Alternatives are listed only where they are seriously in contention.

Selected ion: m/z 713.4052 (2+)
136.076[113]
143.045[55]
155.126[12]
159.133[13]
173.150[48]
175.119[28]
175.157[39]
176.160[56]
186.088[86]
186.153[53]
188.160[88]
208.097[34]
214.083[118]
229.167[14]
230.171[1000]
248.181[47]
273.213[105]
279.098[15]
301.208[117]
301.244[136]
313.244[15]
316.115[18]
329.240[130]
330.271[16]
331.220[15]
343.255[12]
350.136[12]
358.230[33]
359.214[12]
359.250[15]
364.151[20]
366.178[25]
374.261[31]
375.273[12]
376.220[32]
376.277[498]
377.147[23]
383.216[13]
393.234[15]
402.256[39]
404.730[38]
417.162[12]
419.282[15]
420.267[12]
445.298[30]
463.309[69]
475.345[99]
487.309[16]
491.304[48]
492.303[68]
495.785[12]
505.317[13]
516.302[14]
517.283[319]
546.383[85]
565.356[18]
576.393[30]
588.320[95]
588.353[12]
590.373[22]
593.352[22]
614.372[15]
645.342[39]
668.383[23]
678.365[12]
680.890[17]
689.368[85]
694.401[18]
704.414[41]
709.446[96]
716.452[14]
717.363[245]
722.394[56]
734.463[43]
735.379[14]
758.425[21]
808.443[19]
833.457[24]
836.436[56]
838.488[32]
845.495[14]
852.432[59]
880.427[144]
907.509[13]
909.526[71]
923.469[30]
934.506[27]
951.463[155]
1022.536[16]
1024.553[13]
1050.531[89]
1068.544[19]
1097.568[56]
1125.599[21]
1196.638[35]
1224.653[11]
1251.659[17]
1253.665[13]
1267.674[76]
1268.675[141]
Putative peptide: (tmt)-ATDAEYAVK(tmt)
Confidence: confident
PTMs: a TMT 6/10/11-plex tag on the N-terminus and a TMT 6/10/11-plex tag on K9 | Chemical formula: C58[13C]8H106N12[15N]2O20 | Theoretical neutral mass: 1424.7917 Da | Mass error: +2.9 ppm | Share of listed intensity explained: 59% | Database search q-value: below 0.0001 | Measured neutral mass: 1424.796 Da | Order not fixed by the main ion series: none
Peak labels: 136.08 Y immonium, 230.17 tag ion, 273.21 a1, 301.21 b1, 316.12 internal DAE, 359.25 y1-NH3, 364.15 internal AEY, 374.26 a2, 376.28 y1, 402.26 b2, 417.16 internal TDAE, 475.35 y2, 517.28 b3, 546.38 y3, 588.32 b4, 689.37 a5, 709.45 y4, 717.36 b5, 838.49 y5, 852.43 a6, 880.43 b6, 909.53 y6, 923.47 a7, 951.46 b7, 1022.54 a8, 1024.55 y7, 1050.53 b8, 1125.60 y8

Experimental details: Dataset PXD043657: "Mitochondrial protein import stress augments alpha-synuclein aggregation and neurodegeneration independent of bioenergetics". Sample: Mus musculus. Sample conditions: material: spinal cord, Triton X-100 insoluble fraction; extract: 0.5% Triton X-100 insoluble fraction. The digest was prepared with trypsin. MS/MS acquired on Orbitrap Fusion Lumos.